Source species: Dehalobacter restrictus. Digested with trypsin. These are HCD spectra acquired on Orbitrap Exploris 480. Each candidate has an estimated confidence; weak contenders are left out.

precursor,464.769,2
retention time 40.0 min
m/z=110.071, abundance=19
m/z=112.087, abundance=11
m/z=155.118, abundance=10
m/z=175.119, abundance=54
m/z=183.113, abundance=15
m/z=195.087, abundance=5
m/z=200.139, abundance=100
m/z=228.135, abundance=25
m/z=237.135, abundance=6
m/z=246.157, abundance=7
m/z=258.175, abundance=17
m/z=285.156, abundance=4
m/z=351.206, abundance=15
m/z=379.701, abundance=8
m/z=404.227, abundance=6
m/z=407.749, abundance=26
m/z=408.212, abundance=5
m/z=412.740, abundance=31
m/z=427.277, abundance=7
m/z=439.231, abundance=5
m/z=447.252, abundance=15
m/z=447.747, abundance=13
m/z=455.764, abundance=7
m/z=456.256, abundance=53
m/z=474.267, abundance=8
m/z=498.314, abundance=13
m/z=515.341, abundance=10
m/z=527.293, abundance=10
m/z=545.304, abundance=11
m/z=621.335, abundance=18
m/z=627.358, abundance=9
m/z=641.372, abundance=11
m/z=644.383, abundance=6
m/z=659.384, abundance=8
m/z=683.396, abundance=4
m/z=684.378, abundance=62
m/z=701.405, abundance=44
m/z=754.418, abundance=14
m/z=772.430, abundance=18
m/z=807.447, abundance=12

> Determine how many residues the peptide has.
Its length is 8 residues.

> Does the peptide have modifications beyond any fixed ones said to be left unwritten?
None.

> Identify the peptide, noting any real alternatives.
NLGEALRR
Posterior probability: 99%

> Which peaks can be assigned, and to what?
imm. R-NH3 at 112.087; y1 at 175.119; a2 at 200.139; b2 at 228.135; y4++ at 258.175; b3 at 285.156; y6++ at 351.206; y7++ at 407.749; y3-NH3 at 427.277; precursor-H2O++ at 455.764; precursor-NH3++ at 456.256; y4-NH3 at 498.314; y4 at 515.341; y5-NH3 at 627.358; y5 at 644.383; y6-H2O at 683.396; y6-NH3 at 684.378; y6 at 701.405; b7 at 754.418